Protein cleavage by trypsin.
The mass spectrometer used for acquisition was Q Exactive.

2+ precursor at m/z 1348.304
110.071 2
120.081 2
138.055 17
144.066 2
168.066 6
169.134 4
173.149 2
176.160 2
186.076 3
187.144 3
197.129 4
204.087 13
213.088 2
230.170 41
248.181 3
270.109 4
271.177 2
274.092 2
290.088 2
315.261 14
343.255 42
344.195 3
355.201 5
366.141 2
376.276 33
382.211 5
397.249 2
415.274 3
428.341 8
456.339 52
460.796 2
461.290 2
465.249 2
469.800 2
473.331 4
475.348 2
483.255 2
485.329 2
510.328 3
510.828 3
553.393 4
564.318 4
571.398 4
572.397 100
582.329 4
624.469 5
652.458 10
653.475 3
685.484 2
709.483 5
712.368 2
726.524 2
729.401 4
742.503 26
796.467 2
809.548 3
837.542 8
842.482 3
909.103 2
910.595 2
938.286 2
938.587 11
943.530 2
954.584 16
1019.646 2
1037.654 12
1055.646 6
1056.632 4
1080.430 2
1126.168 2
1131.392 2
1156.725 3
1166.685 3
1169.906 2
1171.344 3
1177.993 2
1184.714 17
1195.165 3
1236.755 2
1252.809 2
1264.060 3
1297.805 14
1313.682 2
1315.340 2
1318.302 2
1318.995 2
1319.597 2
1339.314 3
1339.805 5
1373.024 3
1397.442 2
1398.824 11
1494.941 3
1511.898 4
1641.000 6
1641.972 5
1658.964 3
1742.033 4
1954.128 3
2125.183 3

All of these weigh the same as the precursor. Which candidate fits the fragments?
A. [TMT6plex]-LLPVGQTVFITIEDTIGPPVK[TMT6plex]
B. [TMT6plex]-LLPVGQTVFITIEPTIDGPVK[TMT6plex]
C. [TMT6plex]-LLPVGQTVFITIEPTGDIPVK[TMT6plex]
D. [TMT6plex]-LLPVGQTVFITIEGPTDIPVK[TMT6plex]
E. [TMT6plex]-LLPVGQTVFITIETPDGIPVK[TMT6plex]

E, [TMT6plex]-LLPVGQTVFITIETPDGIPVK[TMT6plex].

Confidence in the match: high, 99%
Fragment annotation: 120.081 = imm(F) | 169.134 = PV-CO internal | 197.129 = PV internal | 213.088 = PD internal | 230.170 = tag ion | 270.109 = PDG internal | 315.261 = a1 | 343.255 = b1 | 376.276 = y1 | 382.211 = PVGQ internal | 428.341 = a2 | 456.339 = b2 | 475.348 = y2 | 483.255 = PVGQT internal | 553.393 = b3 | 572.397 = y3 | 582.329 = PVGQTV internal | 624.469 = a4 | 652.458 = b4 | 685.484 = y4 | 709.483 = b5 | 742.503 = y5 | 809.548 = a6 | 837.542 = b6 | 910.595 = a7 | 938.587 = b7 | 954.584 = y7 | 1019.646 = b8-H2O | 1037.654 = b8 | 1055.646 = y8 | 1156.725 = a9 | 1184.714 = b9 | 1297.805 = b10 | 1339.314 = prec-H2O^2+ | 1339.805 = prec-NH3^2+ | 1398.824 = y11 | 1511.898 = y12 | 1641.000 = b13 | 1658.964 = y13 | 1742.033 = b14 | 1954.128 = b16